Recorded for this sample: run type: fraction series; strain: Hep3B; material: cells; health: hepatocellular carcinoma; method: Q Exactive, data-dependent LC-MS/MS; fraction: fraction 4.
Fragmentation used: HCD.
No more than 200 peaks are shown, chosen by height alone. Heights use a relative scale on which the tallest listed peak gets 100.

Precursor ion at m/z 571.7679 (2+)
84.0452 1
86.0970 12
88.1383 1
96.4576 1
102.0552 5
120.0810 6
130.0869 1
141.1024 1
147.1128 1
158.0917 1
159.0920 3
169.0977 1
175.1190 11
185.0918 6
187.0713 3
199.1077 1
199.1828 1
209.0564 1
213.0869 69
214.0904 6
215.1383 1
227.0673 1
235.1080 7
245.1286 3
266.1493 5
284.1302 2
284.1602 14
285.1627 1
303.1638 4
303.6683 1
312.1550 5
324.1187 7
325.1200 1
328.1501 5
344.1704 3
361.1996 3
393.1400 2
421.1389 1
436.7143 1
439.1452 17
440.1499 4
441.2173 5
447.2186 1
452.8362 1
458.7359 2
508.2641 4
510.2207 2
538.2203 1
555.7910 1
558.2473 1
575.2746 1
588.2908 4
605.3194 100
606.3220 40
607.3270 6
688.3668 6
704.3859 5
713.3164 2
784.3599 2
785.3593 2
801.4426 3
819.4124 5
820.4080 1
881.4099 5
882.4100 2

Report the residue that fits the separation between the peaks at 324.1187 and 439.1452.
Gap of 115.0265 observed, consistent with residue mass 115.0269 for aspartate (D).

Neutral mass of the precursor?
1141.521 Da [(m/z − 1.00728) × 2].

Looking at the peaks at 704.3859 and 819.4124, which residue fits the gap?
The residue mass of aspartate (D) is 115.0269, which matches the gap of 115.0265.

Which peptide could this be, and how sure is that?
  (-17.03)-QDPDVPFWR, 99%

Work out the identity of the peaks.
605.32 → y4
213.09 → DP internal
606.32 → y4 M+1
439.15 → b4
175.12 → y1
324.12 → b3
607.33 → y4 M+2
185.09 → DP-CO internal
120.08 → immonium F
214.09 → DP internal M+1
704.39 → y5
312.16 → PDV internal
819.41 → y6
588.29 → y4-NH3
440.15 → b4 M+1
508.26 → y3
303.16 → y4^2+
159.09 → immonium W
245.13 → PF internal
344.17 → y2-NH3
361.20 → y2
458.74 → y7^2+
510.22 → a5
538.22 → b5
84.05 → a1
227.07 → b2
325.12 → b3 M+1
421.14 → b4-H2O
209.06 → b2-H2O
303.67 → y4^2+ M+1
158.09 → y1-NH3

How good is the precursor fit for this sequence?
Since the calculated m/z is 571.7669, the error works out to +1.7 ppm.

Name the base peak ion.
You are looking at y4 at m/z 605.3194, which corresponds to the last 4 residues (PFWR), charge 1+.